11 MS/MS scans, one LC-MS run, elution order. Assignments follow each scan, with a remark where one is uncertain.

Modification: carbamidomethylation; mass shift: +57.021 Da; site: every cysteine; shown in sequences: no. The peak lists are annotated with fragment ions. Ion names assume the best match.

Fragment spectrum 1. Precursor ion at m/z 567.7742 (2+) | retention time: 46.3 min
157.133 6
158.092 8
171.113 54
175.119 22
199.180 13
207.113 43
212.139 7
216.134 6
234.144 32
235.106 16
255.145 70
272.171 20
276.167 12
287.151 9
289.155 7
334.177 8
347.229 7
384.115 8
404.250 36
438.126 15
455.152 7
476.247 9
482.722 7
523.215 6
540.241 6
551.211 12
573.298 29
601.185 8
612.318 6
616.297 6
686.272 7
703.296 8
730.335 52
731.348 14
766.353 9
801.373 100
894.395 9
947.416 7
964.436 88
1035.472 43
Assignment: no peptide assigned

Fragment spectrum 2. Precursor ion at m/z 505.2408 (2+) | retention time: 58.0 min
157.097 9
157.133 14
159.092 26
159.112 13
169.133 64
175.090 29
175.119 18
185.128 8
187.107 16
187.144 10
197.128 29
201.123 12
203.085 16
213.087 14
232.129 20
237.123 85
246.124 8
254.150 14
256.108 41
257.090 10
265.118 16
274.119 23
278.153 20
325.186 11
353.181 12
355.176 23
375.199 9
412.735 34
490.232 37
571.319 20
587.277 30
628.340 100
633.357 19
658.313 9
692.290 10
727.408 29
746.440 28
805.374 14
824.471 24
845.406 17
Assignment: unknown

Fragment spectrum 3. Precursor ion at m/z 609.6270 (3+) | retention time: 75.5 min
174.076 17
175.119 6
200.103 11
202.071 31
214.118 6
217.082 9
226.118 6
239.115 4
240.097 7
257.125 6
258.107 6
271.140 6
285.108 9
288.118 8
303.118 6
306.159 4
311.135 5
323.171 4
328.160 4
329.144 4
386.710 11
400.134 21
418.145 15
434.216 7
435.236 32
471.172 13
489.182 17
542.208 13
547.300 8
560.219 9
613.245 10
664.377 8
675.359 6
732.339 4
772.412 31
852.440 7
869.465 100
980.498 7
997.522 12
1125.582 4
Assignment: unknown

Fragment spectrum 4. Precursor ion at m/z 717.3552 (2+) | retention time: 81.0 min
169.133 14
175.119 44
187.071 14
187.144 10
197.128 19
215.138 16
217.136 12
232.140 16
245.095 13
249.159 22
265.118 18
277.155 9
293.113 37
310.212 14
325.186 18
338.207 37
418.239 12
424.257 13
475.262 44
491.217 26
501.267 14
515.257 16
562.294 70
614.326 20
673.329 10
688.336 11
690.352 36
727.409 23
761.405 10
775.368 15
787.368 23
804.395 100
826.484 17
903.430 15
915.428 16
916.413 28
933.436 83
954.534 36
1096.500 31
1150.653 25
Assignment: no reliable match

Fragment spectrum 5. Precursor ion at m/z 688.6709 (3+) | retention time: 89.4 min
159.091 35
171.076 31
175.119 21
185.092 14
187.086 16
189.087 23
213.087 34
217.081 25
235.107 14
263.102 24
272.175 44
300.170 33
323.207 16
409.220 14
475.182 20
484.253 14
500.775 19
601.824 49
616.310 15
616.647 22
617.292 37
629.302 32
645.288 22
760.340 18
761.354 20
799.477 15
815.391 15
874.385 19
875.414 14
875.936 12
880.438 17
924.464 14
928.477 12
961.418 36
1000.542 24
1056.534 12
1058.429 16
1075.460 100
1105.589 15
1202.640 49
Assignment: unknown
A peptide near this m/z would explain some peaks: IWNSNMGYSFR [z=2] - y1+ 175.12, b2+ 300.17, y3+ 409.22, y5+ 629.30, y6+ 760.34, y7+ 874.39, y8+ 961.42, y9+ 1075.46

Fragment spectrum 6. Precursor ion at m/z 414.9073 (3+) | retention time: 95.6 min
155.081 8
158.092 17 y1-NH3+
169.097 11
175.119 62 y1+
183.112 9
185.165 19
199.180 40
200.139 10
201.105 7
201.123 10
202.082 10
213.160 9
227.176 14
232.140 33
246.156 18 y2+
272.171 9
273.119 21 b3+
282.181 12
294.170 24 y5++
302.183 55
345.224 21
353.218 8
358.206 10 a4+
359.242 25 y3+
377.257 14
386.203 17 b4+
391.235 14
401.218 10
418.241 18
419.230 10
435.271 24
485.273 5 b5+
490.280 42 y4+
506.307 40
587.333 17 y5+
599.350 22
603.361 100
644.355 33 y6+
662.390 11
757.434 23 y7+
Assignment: ASNLVLGPMLAR as its M+1 isotope, probability 90%
Elemental formula: C54H96N16O15S | Calculated monoisotopic mass: 1240.6962 Da | Bonds covered: 9 of 11

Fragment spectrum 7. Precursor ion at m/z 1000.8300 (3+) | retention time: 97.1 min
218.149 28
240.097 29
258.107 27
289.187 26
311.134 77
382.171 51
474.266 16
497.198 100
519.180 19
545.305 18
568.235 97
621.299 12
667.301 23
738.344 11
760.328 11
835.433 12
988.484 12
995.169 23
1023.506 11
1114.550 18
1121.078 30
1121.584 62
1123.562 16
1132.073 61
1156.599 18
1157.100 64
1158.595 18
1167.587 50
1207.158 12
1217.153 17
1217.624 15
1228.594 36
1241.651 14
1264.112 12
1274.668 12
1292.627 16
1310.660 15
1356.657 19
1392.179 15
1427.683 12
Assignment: no peptide assigned

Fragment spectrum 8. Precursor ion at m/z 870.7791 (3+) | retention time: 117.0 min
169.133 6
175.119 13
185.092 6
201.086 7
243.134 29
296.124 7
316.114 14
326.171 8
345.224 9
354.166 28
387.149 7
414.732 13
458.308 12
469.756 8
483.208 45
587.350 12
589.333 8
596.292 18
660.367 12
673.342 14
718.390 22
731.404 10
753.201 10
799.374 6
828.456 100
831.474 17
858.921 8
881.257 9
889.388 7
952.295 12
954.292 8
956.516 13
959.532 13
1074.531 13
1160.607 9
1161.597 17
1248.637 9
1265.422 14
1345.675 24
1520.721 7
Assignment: no reliable match

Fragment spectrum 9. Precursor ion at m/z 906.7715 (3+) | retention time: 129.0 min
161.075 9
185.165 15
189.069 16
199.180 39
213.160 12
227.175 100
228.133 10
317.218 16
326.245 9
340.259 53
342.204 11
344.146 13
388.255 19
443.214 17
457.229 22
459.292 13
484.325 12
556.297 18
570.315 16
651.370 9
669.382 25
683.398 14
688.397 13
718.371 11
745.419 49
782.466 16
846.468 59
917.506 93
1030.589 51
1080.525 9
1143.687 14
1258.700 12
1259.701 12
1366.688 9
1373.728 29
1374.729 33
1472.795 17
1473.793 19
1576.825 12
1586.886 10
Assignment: unassigned

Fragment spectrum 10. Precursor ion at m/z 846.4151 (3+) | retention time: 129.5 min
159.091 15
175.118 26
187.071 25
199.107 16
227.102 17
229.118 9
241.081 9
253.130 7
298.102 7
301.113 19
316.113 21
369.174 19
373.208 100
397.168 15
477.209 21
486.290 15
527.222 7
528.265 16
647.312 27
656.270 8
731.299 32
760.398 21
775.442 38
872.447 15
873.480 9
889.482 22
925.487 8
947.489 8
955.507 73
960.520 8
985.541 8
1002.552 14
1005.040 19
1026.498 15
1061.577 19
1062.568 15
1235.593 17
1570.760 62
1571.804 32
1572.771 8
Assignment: no confident match

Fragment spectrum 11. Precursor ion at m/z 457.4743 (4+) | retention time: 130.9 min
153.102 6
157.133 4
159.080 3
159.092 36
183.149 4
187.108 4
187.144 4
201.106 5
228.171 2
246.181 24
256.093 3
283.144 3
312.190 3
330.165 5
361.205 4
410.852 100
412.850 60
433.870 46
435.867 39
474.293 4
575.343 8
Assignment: none found

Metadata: The study's record names Alteromonas macleodii and Ruegeria pomeroyi DSS-3. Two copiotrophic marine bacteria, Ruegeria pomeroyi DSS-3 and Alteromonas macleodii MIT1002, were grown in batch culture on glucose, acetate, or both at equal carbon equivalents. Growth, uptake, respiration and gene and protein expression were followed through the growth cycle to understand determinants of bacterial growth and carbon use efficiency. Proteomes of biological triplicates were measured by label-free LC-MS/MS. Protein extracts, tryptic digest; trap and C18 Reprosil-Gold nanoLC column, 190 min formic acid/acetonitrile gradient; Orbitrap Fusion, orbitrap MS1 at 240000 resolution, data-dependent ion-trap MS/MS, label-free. Conditions of this sample: strain: DSS-3; material: cells; medium: acetate. The protein sample was treated with trypsin for digestion. What were the spectra measured on? Orbitrap Fusion.